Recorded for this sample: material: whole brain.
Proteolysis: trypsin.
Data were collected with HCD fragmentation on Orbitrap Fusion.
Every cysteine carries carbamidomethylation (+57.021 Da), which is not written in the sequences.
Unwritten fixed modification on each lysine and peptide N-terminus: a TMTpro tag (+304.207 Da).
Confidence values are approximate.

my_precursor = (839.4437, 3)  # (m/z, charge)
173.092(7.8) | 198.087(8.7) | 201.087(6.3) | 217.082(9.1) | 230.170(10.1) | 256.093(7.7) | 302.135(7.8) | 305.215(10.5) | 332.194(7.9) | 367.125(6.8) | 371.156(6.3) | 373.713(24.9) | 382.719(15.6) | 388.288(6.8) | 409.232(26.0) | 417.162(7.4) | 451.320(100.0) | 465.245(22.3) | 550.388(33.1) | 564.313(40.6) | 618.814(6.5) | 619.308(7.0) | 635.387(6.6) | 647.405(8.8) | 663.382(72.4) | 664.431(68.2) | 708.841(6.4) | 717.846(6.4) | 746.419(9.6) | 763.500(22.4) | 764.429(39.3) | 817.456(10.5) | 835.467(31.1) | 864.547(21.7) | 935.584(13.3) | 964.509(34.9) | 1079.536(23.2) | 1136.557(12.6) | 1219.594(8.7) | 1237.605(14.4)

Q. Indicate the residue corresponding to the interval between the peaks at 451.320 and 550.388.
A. Gap: 99.068 | Match: valine (V) | Residue mass: 99.068

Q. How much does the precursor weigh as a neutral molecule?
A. The expression (m/z − 1.00728) × 3 evaluates to 2515.309 Da.

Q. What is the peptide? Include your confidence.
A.
- CVVTAEDGTQSEATVNVK, probability 0.99

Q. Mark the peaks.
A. y1 = 451.320; b3 = 663.382; y3 = 664.431; b2 = 564.313; b4 = 764.429; b6 = 964.509; y2 = 550.388; b5 = 835.467; b7 = 1079.536; y4 = 763.500; b1 = 465.245; y5 = 864.547; b9 = 1237.605; y6 = 935.584; b8 = 1136.557; b5-H2O = 817.456; intact tag = 305.215; b4-H2O = 746.419; int. SE = 217.082; y3-NH3 = 647.405; b9-H2O = 1219.594; int. TA = 173.092; int. TAE = 302.135; int. TAED = 417.162; a3 = 635.387; int. AE = 201.087

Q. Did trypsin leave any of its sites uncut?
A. No missed cleavages.

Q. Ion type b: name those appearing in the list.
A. b1, b2, b3, b4, b5, b6, b7, b8 and b9.